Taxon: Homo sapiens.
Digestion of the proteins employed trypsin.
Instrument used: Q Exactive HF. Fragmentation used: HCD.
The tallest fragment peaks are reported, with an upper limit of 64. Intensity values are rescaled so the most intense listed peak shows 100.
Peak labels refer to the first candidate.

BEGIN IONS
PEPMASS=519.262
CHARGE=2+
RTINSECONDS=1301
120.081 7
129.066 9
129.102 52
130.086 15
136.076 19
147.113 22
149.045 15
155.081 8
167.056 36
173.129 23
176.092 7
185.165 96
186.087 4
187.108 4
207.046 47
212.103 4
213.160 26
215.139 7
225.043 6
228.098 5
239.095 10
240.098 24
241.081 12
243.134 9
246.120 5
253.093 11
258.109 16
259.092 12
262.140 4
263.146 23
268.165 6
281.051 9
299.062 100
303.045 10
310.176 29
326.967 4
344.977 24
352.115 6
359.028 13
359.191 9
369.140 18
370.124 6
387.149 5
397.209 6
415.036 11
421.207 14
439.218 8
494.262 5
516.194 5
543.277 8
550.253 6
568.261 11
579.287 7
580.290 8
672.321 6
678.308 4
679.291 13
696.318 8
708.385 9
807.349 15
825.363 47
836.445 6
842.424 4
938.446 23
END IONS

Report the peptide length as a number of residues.
Number of residues: 8.

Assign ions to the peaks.
147.113 is y1 +K; 310.176 is y2 +Y; 439.218 is y3 +E; 568.261 is y4 +E; 696.318 is y5 +Q; 825.363 is y6 +E; 938.446 is y7 +L; 213.160 is b2 +VL; 129.102 is y1-H2O; 130.086 is y1-NH3; 421.207 is y3-H2O; 550.253 is y4-H2O; 678.308 is y5-H2O; 679.291 is y5-NH3; 807.349 is y6-H2O; 185.165 is a2; 369.140 is int. EQE-H2O; 387.149 is int. EQE; 516.194 is int. EQEE; 136.076 is imm. Y

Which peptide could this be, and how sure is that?
* VLEQEEYK (confident)

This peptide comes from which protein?
Myosin-2 (MYH2, Q9UKX2), residues 498 to 505; it is shared, with other genes numbering 9.